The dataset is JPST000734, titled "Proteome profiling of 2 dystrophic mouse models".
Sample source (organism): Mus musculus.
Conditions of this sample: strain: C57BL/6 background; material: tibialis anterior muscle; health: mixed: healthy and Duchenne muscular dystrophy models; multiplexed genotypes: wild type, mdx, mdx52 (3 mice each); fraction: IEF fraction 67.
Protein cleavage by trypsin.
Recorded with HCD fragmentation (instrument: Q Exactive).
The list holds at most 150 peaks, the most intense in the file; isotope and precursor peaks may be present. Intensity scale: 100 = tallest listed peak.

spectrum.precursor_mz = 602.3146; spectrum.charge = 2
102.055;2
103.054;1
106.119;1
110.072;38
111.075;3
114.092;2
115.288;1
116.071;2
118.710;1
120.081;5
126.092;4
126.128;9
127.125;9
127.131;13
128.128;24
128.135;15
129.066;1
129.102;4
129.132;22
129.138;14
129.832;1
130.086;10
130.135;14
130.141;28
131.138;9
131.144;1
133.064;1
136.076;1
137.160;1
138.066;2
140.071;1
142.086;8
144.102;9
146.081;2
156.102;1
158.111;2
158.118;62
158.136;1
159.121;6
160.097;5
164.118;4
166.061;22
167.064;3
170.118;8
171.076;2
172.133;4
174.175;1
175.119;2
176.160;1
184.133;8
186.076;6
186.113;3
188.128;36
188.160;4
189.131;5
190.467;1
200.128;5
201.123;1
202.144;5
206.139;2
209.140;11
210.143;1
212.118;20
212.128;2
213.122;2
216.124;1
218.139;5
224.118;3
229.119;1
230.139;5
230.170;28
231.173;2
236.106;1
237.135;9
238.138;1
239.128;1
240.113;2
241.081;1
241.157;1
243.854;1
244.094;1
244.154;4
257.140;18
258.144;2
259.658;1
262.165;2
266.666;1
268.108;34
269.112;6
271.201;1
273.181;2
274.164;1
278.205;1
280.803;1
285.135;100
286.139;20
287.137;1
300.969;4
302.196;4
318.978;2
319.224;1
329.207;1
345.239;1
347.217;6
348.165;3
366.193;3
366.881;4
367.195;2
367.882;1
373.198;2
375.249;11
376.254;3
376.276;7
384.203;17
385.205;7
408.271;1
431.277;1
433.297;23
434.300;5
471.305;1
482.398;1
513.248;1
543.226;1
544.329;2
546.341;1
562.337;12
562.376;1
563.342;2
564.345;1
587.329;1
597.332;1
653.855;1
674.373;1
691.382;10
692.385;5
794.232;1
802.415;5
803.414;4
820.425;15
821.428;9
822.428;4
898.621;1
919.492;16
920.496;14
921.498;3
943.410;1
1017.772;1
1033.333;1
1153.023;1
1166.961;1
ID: FHVEEEGK(tmt)
Estimated confidence: very strong
Could also be: -
Modifications: a TMT 6/10/11-plex tag on K8
Chemical formula: C51[13C]4H83N12[15N]O17
Theoretical neutral mass: 1202.6134 Da
Bond coverage: 6 of 7
Residues the ladder does not order: F1-H2
Identified fragments:
376.276  y1
433.297  y2
562.337  y3
691.382  y4
820.425  y5
919.492  y6
285.135  b2
384.203  b3
513.248  b4
544.329  y3-H2O
802.415  y5-H2O
366.193  b3-H2O
257.140  a2
201.123  VE-CO internal
209.140  HV-CO internal
229.119  VE internal
237.135  HV internal
102.055  immonium E
110.072  immonium H
120.081  immonium F
230.170  intact tag
126.128  reporter
127.125  reporter
127.131  reporter
128.128  reporter
128.135  reporter
129.132  reporter
129.138  reporter
130.135  reporter
130.141  reporter
131.138  reporter
131.144  reporter
111.075  immonium H isotope
210.143  HV-CO internal isotope
231.173  intact tag isotope
238.138  HV internal isotope
258.144  a2 isotope
286.139  b2 isotope
367.195  b3-H2O isotope
385.205  b3 isotope
434.300  y2 isotope
563.342  y3 isotope
564.345  y3 2nd isotope
692.385  y4 isotope
803.414  y5-H2O isotope
821.428  y5 isotope
822.428  y5 2nd isotope
920.496  y6 isotope
921.498  y6 2nd isotope